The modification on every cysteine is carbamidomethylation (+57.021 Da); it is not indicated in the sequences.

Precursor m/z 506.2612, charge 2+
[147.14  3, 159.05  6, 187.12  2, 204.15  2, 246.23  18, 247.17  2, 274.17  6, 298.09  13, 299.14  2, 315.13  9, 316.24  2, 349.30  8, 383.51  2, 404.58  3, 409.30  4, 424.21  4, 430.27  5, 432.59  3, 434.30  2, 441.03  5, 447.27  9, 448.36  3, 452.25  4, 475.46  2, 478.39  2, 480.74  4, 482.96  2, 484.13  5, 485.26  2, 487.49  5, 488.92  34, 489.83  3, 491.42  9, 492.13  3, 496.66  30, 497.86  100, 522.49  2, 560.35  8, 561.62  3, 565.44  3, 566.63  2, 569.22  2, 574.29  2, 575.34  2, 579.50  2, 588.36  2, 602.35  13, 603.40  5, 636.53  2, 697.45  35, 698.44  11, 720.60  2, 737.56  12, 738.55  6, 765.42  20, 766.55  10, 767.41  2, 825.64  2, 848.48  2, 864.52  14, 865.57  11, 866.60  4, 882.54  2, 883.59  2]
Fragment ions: {"y1+": 147.14, "b2-NH3+": 298.09, "b2+": 315.13, "y6++": 349.30, "a3+": 424.21, "y4-NH3+": 430.27, "b3-H2O+": 434.30, "y4+": 447.27, "y4+ isotope": 448.36, "b3+": 452.25, "y5+": 560.35, "b4+": 565.44, "y6+": 697.45, "y6+ isotope": 698.44}
Best hit: WQHIGGWK (confidence 95%)
Matched intensity: 23%
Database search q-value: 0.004
Organism: Trypanosoma brucei
Residues the ladder does not order: W1-Q2, G5-W7

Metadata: This one is from Trypanosoma brucei brucei TREU927. Recorded for this sample: strain: TREU927; material: affinity-purified mitoribosomal small subunit assembly intermediate. Proteolysis: trypsin. Which instrument? LTQ Orbitrap Elite. Fragments were measured at unit resolution, so match them within 0.5 m/z.